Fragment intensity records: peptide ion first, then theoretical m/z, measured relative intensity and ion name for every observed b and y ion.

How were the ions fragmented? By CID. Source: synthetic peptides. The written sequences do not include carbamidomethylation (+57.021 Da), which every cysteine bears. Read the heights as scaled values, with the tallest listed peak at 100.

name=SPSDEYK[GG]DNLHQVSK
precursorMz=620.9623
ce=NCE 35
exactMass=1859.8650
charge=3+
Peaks
185.092=4% b2
234.145=4% y2
272.124=2% b3
299.669=3% y5++
333.213=3% y3
356.211=1% y6++
387.151=4% b4
413.233=10% y7++
461.272=8% y4
470.746=5% y8++
516.194=5% b5
518.715=2% b8++
575.736=4% b9++
591.815=98% y9++
598.331=17% y5
673.347=25% y10++
679.257=6% b6
700.807=4% b11++
711.415=3% y6
737.868=16% y11++
764.837=4% b12++
795.381=37% y12++
814.371=8% b13++
825.458=3% y7
838.897=100% y13++
857.887=6% b14++
887.424=4% y14++
921.395=4% b7
940.485=3% y8
1036.422=3% b8

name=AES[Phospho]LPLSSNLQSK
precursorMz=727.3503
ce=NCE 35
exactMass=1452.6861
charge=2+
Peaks
234.145=1% y2
338.685=3% y6++
362.203=2% y3
368.085=1% b3
475.287=2% y4
481.169=1% b4
487.269=3% y9++
578.222=9% b5
589.330=3% y5
627.310=2% y11++
676.362=7% y6
691.306=5% b6
763.394=11% y7
865.370=1% b8
876.479=2% y8
973.531=100% y9
1086.615=3% y10
1220.556=1% b11
1253.614=1% y11

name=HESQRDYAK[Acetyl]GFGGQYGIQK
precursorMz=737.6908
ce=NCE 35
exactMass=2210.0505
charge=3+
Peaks
267.109=9% b2
275.171=3% y2
304.674=2% y5++
319.654=2% b5++
354.141=1% b3
377.167=9% b6++
388.255=2% y3
445.277=6% y4
458.699=7% b7++
482.199=2% b4
494.218=8% b8++
499.259=6% y9++
527.769=5% y10++
579.270=41% b9++
607.781=38% b10++
608.340=18% y5
612.822=5% y11++
638.300=8% b5
648.341=9% y12++
681.315=41% b11++
709.826=24% b12++
729.872=10% y13++
753.327=7% b6
787.386=2% y14++
793.420=17% y7
802.366=18% b14++
850.442=41% y8
865.436=2% y15++
883.898=16% b15++
912.408=30% b16++
916.391=5% b7
929.466=6% y16++
968.950=32% b17++
972.982=100% y17++
987.428=13% b8
997.510=14% y9
1032.980=19% b18++
1037.503=57% y18++
1054.532=33% y10
1157.533=9% b9
1214.555=5% b10
1224.637=6% y11
1295.674=2% y12
1458.738=5% y13

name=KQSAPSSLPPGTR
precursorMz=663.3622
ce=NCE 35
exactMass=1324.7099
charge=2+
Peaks
257.161=4% b2
344.193=3% b3
415.230=13% b4
430.241=6% y4
456.251=3% y9++
525.783=2% b11++
527.294=65% y5
535.285=1% y11++
599.315=6% b6
640.378=8% y6
686.347=2% b7
727.410=5% y7
799.431=29% b8
814.442=4% y8
896.484=3% b9
911.495=100% y9
982.532=15% y10
1069.564=48% y11
1151.605=1% b12
1197.622=20% y12

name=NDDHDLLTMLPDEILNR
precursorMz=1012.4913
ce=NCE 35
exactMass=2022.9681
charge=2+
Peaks
402.246=3% y3
482.163=4% b4
485.272=1% y8++
515.330=5% y4
597.190=13% b5
644.373=16% y5
657.858=2% y11++
710.274=24% b6
755.330=4% b13++
759.400=3% y6
811.872=1% b14++
823.358=36% b7
840.443=16% y14++
856.452=100% y7
868.414=3% b15++
897.956=12% y15++
924.406=15% b8
925.435=8% b16++
955.470=2% y16++
969.536=55% y8
1055.446=26% b9
1100.577=27% y9
1168.530=44% b10
1201.625=60% y10
1314.709=30% y11
1380.610=6% b12
1427.793=14% y12
1509.653=3% b13
1542.820=9% y13
1622.737=4% b14
1849.864=2% b16